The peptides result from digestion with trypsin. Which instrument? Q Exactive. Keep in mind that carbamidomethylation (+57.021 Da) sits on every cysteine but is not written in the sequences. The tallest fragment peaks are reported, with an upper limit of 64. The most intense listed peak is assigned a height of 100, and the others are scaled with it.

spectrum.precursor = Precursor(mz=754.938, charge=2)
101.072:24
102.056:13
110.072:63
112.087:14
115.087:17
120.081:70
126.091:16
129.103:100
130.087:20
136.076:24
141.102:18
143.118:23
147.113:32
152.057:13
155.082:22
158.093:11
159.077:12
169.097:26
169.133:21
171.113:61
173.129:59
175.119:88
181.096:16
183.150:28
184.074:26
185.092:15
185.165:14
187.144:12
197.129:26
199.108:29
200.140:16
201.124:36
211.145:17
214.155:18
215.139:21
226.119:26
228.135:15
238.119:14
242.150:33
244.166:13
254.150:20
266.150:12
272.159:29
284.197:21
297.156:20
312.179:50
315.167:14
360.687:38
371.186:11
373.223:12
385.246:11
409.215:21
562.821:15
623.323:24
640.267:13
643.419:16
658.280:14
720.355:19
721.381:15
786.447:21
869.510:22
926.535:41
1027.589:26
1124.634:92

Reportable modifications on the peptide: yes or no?
No reportable modification.

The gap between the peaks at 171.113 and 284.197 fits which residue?
The gap equals 113.084 and corresponds to leucine or isoleucine (L/I), which has a residue mass of 113.084.

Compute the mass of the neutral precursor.
That works out to 1507.861 Da: (m/z − 1.00728) × 2.

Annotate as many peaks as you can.
175.119: y(1)
643.419: y(5)
869.510: y(7)
926.535: y(8)
1027.589: y(9)
1124.634: y(10)
562.821: y(10)^2
171.113: b(2)
284.197: b(3)
385.246: b(4)
158.093: y(1)-NH3
143.118: a(2)
254.150: GLT-H2O internal
272.159: GLT internal
102.056: imm. E
112.087: imm. R-NH3

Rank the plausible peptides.
LGLTPTGPELELIR
Chance of being right: 99%

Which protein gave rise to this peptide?
Phosphotransferase (emp-1, V5IP98), residues 371 to 384.

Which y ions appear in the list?
y1, y5, y7, y8, y9 and y10.

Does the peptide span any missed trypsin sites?
No, none.